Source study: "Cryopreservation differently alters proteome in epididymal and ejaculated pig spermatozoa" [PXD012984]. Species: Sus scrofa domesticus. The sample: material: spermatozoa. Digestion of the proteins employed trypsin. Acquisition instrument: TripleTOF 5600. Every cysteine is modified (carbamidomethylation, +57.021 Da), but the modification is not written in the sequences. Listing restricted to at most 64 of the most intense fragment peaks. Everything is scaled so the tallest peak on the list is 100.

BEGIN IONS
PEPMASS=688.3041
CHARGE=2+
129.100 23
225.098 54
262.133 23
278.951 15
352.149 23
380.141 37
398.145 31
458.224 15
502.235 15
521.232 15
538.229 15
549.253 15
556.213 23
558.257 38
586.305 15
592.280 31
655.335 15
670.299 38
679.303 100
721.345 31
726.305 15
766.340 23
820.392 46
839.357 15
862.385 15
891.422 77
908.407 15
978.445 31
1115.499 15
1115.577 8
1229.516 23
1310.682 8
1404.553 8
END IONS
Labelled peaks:
y(2)	262.133
y(4)	521.232
y(5)	592.280
y(7)	820.392
y(8)	891.422
y(9)	978.445
y(10)	1115.499
y(10)²⁺	558.257
b(3)	398.145
b(5)	556.213
b(11)	1229.516
y(1)-H2O	129.100
y(6)-H2O²⁺	352.149
y(10)-H2O²⁺	549.253
b(3)-H2O	380.141
parent-H2O²⁺	679.303
int HS	225.098
Peptide candidates:
  EMHSAVEAMQDK 99%
Formula: C55H90N16O21S2; Calculated mass: 1374.5908 Da; Precursor error: +2.1 ppm; Bonds covered: 8 of 11; Observed mass: 1374.594 Da; Order not fixed by the main ion series: E1-M2, V6-E7, M9-Q10